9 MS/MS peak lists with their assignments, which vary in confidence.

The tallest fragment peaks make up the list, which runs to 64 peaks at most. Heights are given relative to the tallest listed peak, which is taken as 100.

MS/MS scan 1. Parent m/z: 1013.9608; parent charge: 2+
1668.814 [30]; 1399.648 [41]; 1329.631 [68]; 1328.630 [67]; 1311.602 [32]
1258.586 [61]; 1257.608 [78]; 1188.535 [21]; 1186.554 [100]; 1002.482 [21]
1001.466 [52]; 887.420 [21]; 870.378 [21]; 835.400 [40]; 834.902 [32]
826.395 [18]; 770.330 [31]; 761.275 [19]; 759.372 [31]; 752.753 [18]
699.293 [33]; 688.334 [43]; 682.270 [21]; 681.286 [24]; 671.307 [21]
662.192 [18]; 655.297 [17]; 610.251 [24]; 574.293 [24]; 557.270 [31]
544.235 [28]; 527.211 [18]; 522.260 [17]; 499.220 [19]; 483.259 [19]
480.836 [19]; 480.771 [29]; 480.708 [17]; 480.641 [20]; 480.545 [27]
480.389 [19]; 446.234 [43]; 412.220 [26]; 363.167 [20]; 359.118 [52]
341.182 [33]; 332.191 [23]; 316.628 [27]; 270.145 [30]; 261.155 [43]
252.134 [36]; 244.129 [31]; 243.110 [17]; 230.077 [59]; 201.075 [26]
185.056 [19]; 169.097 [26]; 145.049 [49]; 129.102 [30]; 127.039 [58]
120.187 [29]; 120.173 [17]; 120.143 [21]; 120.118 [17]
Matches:
- N[Deamidated]NEPATAAAGQNQANQNANK: 55%
- NN[Deamidated]EPATAAAGQNQANQNANK: 40%
Peak identities, taking the likeliest candidate: 129.102 = y1-H2O, 169.097 = internal-PA, 230.077 = b2, 243.110 = internal-QN, 244.129 = y2-NH3, 252.134 = internal-PAT-H2O, 261.155 = y2, 270.145 = internal-PAT, 332.191 = y3, 341.182 = internal-PATA, 359.118 = b3, 412.220 = internal-PATAA, 446.234 = y4, 483.259 = internal-PATAAA, 527.211 = b5, 557.270 = y5-NH3, 574.293 = y5, 610.251 = b6-H2O, 671.307 = y6-NH3, 681.286 = b7-H2O, 682.270 = b7-NH3, 688.334 = y6, 699.293 = b7, 759.372 = y7, 770.330 = b8, 826.395 = y17-NH3^2, 834.902 = y17^2, 835.400 = y17^2 iso1, 887.420 = y8, 1001.466 = y9, 1186.554 = y11, 1311.602 = y13-NH3, 1328.630 = y13, 1329.631 = y13 iso1, 1399.648 = y14, 1668.814 = y17

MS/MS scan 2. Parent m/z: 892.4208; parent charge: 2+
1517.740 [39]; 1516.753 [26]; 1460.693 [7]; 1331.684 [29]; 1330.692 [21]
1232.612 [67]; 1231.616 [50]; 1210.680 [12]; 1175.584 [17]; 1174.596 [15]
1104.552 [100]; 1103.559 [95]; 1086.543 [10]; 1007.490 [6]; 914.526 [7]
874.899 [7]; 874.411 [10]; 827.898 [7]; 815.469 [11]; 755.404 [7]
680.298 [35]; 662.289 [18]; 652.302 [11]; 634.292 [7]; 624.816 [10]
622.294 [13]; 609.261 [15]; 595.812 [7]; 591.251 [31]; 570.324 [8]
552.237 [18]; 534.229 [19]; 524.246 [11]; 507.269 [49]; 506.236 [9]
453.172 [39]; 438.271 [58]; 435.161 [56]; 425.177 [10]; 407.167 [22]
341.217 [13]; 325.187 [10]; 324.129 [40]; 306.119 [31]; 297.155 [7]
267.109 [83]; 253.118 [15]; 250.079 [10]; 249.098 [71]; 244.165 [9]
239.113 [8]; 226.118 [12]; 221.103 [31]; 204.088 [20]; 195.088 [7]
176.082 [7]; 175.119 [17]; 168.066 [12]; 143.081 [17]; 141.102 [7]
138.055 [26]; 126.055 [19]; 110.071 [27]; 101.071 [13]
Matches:
- EHGEVGAPSANLN[Deamidated]NAFR: 98%
Mods: deamidation on N13 | Matched intensity: 61% | From protein: FACT complex subunit spt16 (dre4, Q8IRG6) | Residues whose order the peaks leave open: S9-L12, N14-F16
Peak identities: 110.071 = immonium H, 175.119 = y1, 195.088 = internal-HG, 226.118 = internal-GAP, 239.113 = a2, 249.098 = b2-H2O, 267.109 = b2, 306.119 = b3-H2O, 324.129 = b3, 325.187 = internal-VGAP, 425.177 = a4, 435.161 = b4-H2O, 453.172 = b4, 507.269 = y4, 524.246 = a5, 534.229 = b5-H2O, 552.237 = b5, 591.251 = b6-H2O, 609.261 = b6, 622.294 = y5, 652.302 = a7, 662.289 = b7-H2O, 680.298 = b7, 827.898 = y16^2, 1007.490 = y9, 1086.543 = y10-H2O, 1104.552 = y10, 1175.584 = y11, 1232.612 = y12, 1331.684 = y13, 1460.693 = y14, 1517.740 = y15

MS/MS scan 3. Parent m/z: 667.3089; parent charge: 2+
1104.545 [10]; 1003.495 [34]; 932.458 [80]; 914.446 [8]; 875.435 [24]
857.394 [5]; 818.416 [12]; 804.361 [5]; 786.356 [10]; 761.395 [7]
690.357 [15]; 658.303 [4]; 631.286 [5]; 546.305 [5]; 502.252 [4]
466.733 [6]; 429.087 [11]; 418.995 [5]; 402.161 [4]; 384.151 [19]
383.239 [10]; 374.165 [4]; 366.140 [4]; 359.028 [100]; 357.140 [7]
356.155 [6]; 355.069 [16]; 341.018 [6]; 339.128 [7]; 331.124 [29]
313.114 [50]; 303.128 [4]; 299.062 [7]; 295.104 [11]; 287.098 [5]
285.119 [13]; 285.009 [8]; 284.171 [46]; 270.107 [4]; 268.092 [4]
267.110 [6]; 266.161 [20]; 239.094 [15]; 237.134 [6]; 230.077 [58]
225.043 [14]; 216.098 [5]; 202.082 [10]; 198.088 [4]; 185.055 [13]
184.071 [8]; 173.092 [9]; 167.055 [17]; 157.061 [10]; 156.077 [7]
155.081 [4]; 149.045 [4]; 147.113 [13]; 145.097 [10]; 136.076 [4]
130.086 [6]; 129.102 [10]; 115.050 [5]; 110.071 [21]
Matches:
- N[Deamidated]NTAGGGAGSYVHK: 55%
- NN[Deamidated]TAGGGAGSYVHK: 40%
From protein: RE24907p (Saf-B, Q8IGV1)
Peak identities, taking the likeliest candidate: 110.071 = immonium H, 115.050 = internal-GG, 129.102 = y1-H2O, 130.086 = y1-NH3, 136.076 = immonium Y, 145.097 = internal-TA-CO, 147.113 = y1, 155.081 = internal-TA-H2O, 173.092 = internal-TA, 198.088 = internal-NT-H2O, 202.082 = a2, 216.098 = internal-NT, 230.077 = b2, 237.134 = internal-VH, 266.161 = y2-H2O, 284.171 = y2, 303.128 = a3, 313.114 = b3-H2O, 331.124 = b3, 374.165 = a4, 383.239 = y3, 384.151 = b4-H2O, 402.161 = b4, 466.733 = y10^2, 502.252 = y11^2, 546.305 = y4, 658.303 = parent-H2O^2, 690.357 = y6, 761.395 = y7, 818.416 = y8, 875.435 = y9, 914.446 = y10-H2O, 932.458 = y10, 1003.495 = y11, 1104.545 = y12

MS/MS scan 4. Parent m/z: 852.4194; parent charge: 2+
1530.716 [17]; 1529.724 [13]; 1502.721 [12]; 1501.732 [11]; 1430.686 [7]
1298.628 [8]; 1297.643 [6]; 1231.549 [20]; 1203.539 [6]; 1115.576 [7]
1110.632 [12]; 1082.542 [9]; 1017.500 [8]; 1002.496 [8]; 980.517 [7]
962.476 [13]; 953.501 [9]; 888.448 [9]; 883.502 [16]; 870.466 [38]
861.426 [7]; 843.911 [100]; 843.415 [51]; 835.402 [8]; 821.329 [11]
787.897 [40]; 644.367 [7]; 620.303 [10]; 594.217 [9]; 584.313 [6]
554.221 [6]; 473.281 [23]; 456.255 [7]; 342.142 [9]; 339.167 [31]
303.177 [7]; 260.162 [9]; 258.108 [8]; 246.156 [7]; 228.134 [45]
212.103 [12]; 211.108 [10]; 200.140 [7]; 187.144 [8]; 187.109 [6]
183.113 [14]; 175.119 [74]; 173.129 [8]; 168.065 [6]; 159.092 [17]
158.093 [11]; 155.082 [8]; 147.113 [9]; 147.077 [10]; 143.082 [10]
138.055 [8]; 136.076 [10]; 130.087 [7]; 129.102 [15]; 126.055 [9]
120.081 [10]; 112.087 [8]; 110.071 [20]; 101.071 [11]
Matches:
- EANQEINPALENLAR with a sodium ion in place of a proton (+21.982 Da) (unlocalised): 25%
Peak identities: 101.071 = immonium Q, 112.087 = immonium R-NH3, 158.093 = y1-NH3, 175.119 = y1, 200.140 = internal-IN-CO, 212.103 = internal-NP, 228.134 = internal-IN, 246.156 = y2, 456.255 = y4-NH3, 473.281 = y4, 584.313 = y5-H2O, 594.217 = b5, 787.897 = y14^2, 821.329 = b7, 843.415 = parent-H2O^2, 843.911 = parent-NH3^2, 883.502 = y8, 980.517 = y9-NH3, 1110.632 = y10, 1231.549 = b11, 1501.732 = a14, 1529.724 = b14, 1530.716 = b14 iso1

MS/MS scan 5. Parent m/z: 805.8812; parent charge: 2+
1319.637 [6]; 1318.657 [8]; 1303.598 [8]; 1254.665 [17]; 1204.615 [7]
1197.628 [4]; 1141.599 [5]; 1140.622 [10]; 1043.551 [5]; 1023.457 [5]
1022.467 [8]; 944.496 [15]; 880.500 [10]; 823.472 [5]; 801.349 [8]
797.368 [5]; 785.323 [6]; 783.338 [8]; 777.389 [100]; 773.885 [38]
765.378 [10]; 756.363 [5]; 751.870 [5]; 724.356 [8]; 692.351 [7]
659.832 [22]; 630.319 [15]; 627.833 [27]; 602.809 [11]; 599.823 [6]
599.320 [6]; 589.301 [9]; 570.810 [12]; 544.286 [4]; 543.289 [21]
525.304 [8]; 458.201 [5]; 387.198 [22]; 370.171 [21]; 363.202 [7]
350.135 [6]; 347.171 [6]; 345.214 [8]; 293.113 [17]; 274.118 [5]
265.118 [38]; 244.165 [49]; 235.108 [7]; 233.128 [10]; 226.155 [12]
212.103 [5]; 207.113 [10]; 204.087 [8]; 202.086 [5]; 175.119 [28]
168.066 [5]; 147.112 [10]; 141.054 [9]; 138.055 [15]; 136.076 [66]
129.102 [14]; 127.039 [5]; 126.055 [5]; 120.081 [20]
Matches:
- YEGGPYGQR[Methyl]PM[Oxidation]TPK: 85%
Mods: methylation on R9 and oxidation on M11 | Matched intensity: 53% | Residues whose order the peaks leave open: P5-Y6, G7-R9, P10-M11
Peak identities: 129.102 = y1-H2O, 136.076 = immonium Y, 147.112 = y1, 212.103 = internal-GGP, 226.155 = y2-H2O, 244.165 = y2, 265.118 = a2, 293.113 = b2, 345.214 = y3, 350.135 = b3, 525.304 = y5-CH4SO, 570.810 = y10-CH4SO^2, 589.301 = y5, 602.809 = y10^2, 627.833 = y12-CH4SO^2, 659.832 = y12^2, 692.351 = y13-CH4SO^2, 724.356 = y13^2, 773.885 = parent-CH4SO^2, 797.368 = parent-NH3^2, 823.472 = y7-CH4SO, 880.500 = y8-CH4SO, 944.496 = y8, 1022.467 = b9, 1140.622 = y10-CH4SO, 1197.628 = y11-CH4SO, 1204.615 = y10, 1254.665 = y12-CH4SO, 1303.598 = b12-CH4SO, 1318.657 = y12

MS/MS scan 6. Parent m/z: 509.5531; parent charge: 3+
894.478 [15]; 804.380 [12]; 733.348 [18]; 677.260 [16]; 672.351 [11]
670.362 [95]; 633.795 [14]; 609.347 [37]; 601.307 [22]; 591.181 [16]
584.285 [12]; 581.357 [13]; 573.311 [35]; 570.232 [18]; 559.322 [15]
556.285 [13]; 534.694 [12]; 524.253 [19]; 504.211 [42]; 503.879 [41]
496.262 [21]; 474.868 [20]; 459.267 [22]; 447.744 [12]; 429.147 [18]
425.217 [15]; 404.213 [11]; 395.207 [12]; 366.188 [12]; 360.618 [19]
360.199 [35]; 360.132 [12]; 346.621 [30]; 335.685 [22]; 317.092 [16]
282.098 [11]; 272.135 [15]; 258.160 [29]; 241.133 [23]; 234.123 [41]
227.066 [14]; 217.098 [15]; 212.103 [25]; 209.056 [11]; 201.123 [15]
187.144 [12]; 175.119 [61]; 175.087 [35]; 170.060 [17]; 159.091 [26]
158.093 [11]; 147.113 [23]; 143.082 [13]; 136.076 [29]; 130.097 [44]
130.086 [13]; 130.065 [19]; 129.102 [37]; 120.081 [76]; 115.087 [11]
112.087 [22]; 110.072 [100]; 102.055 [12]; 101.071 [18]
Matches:
- NFYQEHPNVANR plus a calcium ion in place of two protons (+37.947 Da), site not determined: 90%
From protein: ATP-dependent RNA helicase p62 (Rm62, P19109)
Peak identities: 101.071 = immonium Q, 110.072 = immonium H, 112.087 = immonium R-NH3, 120.081 = immonium F, 136.076 = immonium Y, 158.093 = y1-NH3, 175.119 = y1, 212.103 = internal-PN, 234.123 = a2, 272.135 = y2-NH3, 335.685 = y6^2, 360.199 = y3, 404.213 = y7^2, 429.147 = b6^2, 459.267 = y4, 503.879 = parent-NH3^3, 504.211 = parent-NH3^3 iso1, 534.694 = b8^2, 556.285 = y5-NH3, 573.311 = y5, 670.362 = y6

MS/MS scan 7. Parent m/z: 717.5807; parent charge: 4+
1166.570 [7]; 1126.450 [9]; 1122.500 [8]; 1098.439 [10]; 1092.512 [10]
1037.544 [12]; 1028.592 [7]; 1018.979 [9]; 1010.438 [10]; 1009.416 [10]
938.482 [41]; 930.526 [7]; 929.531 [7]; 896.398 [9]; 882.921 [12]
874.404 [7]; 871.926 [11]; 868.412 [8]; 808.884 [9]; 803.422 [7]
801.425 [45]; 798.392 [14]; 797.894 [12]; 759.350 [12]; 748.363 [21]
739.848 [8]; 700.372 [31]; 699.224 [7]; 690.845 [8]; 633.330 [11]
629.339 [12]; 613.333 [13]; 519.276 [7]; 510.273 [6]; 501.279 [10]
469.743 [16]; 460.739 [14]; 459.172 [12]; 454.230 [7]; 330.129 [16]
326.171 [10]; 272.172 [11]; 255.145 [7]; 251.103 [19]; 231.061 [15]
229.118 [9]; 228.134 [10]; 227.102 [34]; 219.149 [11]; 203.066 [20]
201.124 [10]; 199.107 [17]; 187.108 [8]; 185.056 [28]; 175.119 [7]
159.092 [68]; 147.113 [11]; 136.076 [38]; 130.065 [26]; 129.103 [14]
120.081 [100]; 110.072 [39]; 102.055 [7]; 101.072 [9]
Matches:
- DDPEVQFSWFVDDVEVHTAQTQPR with a sodium ion in place of a proton (+21.982 Da); the site is not settled: 90%
Peak identities: 101.072 = immonium Q, 102.055 = immonium E, 110.072 = immonium H, 120.081 = immonium F, 159.092 = immonium W, 175.119 = y1, 199.107 = internal-PE-CO, 201.124 = internal-EV-CO, 203.066 = a2, 227.102 = internal-PE, 228.134 = internal-VQ, 229.118 = internal-EV, 231.061 = b2, 255.145 = y2-NH3, 272.172 = y2, 326.171 = internal-PEV, 454.230 = internal-PEVQ, 460.739 = y8-H2O^2, 469.743 = y8^2, 501.279 = y4, 510.273 = y9-H2O^2, 519.276 = y9^2, 629.339 = y5, 633.330 = y11^2, 690.845 = y12^2, 700.372 = y6, 759.350 = y13^2, 801.425 = y7, 808.884 = y14^2, 938.482 = y8, 1018.979 = y17^2, 1037.544 = y9, 1092.512 = y18^2

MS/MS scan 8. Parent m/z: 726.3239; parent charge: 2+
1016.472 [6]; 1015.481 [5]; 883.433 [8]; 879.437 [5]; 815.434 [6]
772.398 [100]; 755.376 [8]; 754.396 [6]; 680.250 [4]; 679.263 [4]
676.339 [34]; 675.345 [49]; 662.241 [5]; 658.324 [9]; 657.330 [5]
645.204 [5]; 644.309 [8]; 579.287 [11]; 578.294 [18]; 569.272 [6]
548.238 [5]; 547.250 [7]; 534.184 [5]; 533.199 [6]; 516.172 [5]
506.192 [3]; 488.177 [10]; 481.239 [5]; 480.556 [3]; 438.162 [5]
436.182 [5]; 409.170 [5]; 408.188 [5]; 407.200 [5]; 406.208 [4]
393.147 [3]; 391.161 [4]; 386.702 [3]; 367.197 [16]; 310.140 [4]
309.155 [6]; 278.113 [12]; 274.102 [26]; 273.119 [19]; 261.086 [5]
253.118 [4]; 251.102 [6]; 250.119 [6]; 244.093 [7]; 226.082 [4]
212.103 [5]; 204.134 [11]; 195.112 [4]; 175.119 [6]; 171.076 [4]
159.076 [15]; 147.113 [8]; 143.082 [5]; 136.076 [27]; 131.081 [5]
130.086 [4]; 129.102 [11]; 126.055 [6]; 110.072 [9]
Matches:
- TGNYN[Deamidated]EPPPNYGK: 60%
- TGN[Deamidated]YNEPPPNYGK: 40%
From protein: RNA-binding protein cabeza (caz, Q27294)
Peak identities, taking the likeliest candidate: 129.102 = y1-H2O, 130.086 = y1-NH3, 131.081 = a2, 136.076 = immonium Y, 147.113 = y1, 159.076 = b2, 195.112 = internal-PP, 204.134 = y2, 212.103 = internal-PN, 250.119 = internal-NY-CO, 273.119 = b3, 278.113 = internal-NY, 309.155 = internal-PPN, 367.197 = y3, 386.702 = y7^2, 406.208 = internal-PPPN, 408.188 = a4, 436.182 = b4, 481.239 = y4, 533.199 = b5-H2O, 534.184 = b5-NH3, 569.272 = internal-PPPNY, 578.294 = y5, 658.324 = y6-NH3, 662.241 = b6-H2O, 675.345 = y6, 680.250 = b6, 755.376 = y7-NH3, 772.398 = y7, 883.433 = y8-H2O, 1016.472 = y9

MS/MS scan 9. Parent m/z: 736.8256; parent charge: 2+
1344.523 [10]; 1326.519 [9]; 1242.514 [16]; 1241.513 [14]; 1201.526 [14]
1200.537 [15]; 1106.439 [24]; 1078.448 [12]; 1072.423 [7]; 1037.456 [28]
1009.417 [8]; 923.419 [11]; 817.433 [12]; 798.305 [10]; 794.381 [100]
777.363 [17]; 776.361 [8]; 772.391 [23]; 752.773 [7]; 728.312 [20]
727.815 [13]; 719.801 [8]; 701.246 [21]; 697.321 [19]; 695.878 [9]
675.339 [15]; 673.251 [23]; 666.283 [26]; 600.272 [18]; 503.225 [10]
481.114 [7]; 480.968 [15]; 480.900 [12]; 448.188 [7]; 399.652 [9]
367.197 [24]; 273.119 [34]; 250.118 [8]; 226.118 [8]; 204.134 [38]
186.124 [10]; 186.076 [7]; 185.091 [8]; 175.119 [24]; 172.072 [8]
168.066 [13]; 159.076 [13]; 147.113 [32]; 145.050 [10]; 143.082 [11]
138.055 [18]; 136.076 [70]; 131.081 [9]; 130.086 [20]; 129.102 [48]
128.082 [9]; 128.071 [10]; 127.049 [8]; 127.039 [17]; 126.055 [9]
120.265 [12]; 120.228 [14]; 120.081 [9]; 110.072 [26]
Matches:
- TGNYNEPPPNYGK and a sodium ion in place of a proton (+21.982 Da), position not fixed by the fragments: 90%
From protein: RNA-binding protein cabeza (caz, Q27294)
Peak identities: 129.102 = y1-H2O, 130.086 = y1-NH3, 131.081 = a2, 136.076 = immonium Y, 147.113 = y1, 159.076 = b2, 186.124 = y2-H2O, 204.134 = y2, 273.119 = b3, 367.197 = y3, 673.251 = a6, 675.339 = y6, 701.246 = b6, 727.815 = parent-H2O^2, 728.312 = parent-NH3^2, 772.391 = y7, 798.305 = b7, 923.419 = y8, 1037.456 = y9, 1078.448 = a10, 1106.439 = b10, 1200.537 = y10, 1326.519 = b12

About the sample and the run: Sampled organism(s): Drosophila melanogaster. Cleavage enzyme: trypsin. Run on Q Exactive, fragmented with HCD.